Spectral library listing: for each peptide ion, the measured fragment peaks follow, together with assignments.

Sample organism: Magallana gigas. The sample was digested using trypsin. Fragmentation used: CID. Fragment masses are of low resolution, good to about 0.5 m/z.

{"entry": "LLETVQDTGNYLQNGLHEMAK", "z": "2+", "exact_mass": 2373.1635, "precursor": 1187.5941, "mzs": [615.4,785.5,799.3,899.5,900.5,901.6,959.7,1001.4,1010.0,1010.6,1027.5,1028.6,1066.3,1075.2,1106.1,1106.8,1115.2,1140.5,1141.5,1169.9,1170.6,1171.2,1303.7,1304.6,1417.7,1457.6,1474.6,1475.7,1558.7,1575.7,1576.7,1673.7,1690.7,1691.7,1801.8,1802.8,1818.7,1819.7,1896.9,1898.0], "intensities": [25,22,22,51,28,32,18,23,43,50,29,15,20,14,13,14,14,56,23,58,63,25,26,14,18,13,41,35,21,100,63,15,44,32,29,21,20,15,20,13], "assignment": ["y5","y7","b7","y8","","","y17++","","y18++","","y9","y9 M+1","","","","","","y10","y10 M+1","","","","y11","y11 M+1","y12","b13-H2O or y13-NH3","y13","","y14-NH3","y14","y14 M+1","y15-NH3","y15","y15 M+1","y16-NH3","y16-NH3 M+1","y16","y16 M+1","b17","b17 M+1"]}
Confidence: 99%

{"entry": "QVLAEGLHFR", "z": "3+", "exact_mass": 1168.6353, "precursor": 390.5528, "mzs": [182.1,183.1,210.1,211.1,228.1,230.2,286.8,315.2,315.8,322.3,323.2,324.1,370.7,378.8,379.8,384.7,394.3,395.2,401.8,415.4,416.4,459.3,460.5,472.0,489.3,523.3,524.3,577.0,580.4,581.5,629.5,693.4,758.5], "intensities": [5,2,4,1,2,14,2,60,6,8,2,4,4,12,19,100,2,2,1,40,1,13,1,35,1,13,4,52,9,1,3,4,1], "assignment": ["","","b2-H2O","","","y3++","","y5++ or y8+++","","y2","","","y6-H2O++","","y6++","precursor-H2O+++","","b4-NH3","","y7++","","y3","y3 M+1","y8++","","b5-H2O","","","b6-H2O","b6-H2O M+1","y5","b7-H2O","y6"]}
Confidence: 99%

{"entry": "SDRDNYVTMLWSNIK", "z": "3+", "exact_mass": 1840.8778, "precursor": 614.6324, "mzs": [374.3,411.9,417.4,425.8,459.4,461.4,462.4,476.5,497.0,524.3,533.0,541.9,584.3,589.6,590.3,597.5,598.5,605.1,606.1,647.4,648.4,682.7,691.5,726.1,734.8,735.4,751.3,760.5,761.6,770.4,791.7,839.9,848.6,850.4,887.5,891.5,951.4,986.6,992.5,1082.4], "intensities": [15,8,7,7,12,26,6,7,10,6,24,27,10,40,6,8,100,5,6,82,21,14,40,7,29,14,10,22,6,8,6,6,40,12,6,7,5,8,15,7], "assignment": ["y3","","","b7++","","y4","y4 M+1","b8++","y8++","","b9-H2O++","b9++","","","","","b10++","","","y5","y5 M+1","","b11++","","b12++","","b6","y6","y6 M+1","","b13++","","b14++","b7","","y7","b8","","y8","b9"]}
Confidence: 99%